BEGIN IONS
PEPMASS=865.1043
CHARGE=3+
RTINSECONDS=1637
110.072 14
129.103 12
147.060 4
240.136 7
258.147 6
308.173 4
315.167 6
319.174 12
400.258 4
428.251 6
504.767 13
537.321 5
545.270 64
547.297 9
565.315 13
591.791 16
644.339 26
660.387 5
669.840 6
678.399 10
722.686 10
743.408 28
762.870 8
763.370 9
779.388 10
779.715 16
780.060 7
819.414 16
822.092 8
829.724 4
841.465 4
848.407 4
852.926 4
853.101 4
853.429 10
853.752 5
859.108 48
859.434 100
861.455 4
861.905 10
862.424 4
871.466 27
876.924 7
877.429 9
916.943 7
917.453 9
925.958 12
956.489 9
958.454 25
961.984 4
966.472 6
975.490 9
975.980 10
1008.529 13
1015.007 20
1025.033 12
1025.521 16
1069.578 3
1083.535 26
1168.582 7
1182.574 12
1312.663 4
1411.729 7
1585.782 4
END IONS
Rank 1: EKGIHLYDIGEGVC[Propionamide]HQVVPESGR [very high]
Modified residues: propionamide on C14 | Formula: C112H177N33O36S | Mass error: +6.0 ppm | Backbone bonds with an ion: 18 of 22 | Protein: 3-isopropylmalate dehydratase large subunit (leuC, A0A1M6ISZ5) | Protein positions: 87-109 | Precursor neutral mass: 2592.291 Da | Order not fixed by the main ion series: G10-E11, P19-E20, S21-R23
Assigned peaks: 319.174: y3, 545.270: y5, 644.339: y6, 743.408: y7, 871.466: y8, 1008.529: y9, 504.767: y9^2, 1182.574: y10, 591.791: y10^2, 669.840: y12^2, 762.870: y14^2, 819.414: y15^2, 876.924: y16^2, 958.454: y17^2, 1015.007: y18^2, 1083.535: y19^2, 1168.582: y21^2, 779.388: y21^3, 822.092: y22^3, 258.147: b2, 315.167: b3, 428.251: b4, 565.315: b5, 678.399: b6, 841.465: b7, 956.489: b8, 1069.578: b9, 1312.663: b12, 1411.729: b13, 1585.782: b14, 925.958: b16^2, 975.490: b17^2, 1025.033: b18^2, 240.136: b2-18, 547.297: b5-18, 660.387: b6-18, 852.926: b15-18^2, 916.943: b16-18^2, 917.453: b16-17^2, 966.472: b17-18^2, 400.258: a4, 537.321: a5, 859.108: p-18^3, 859.434: p-17^3, 308.173: internal-GIH, 110.072: imm. H, 763.370: y14^2+i, 877.429: y16^2+i

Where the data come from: The sample was prepared from Desulfofundulus sp. TPOSR. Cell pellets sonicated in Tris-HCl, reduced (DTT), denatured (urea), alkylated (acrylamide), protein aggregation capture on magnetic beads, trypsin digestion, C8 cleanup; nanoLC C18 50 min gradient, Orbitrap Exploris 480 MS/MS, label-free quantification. Sample details: strain: TPOSR (DSM 110707); genome: GCF_011393055.1; material: cells; treatment: lactate (20 mM) as electron donor; time: mid-exponential phase. Protease: trypsin. Note that the data were acquired on Orbitrap Exploris 480 with HCD fragmentation.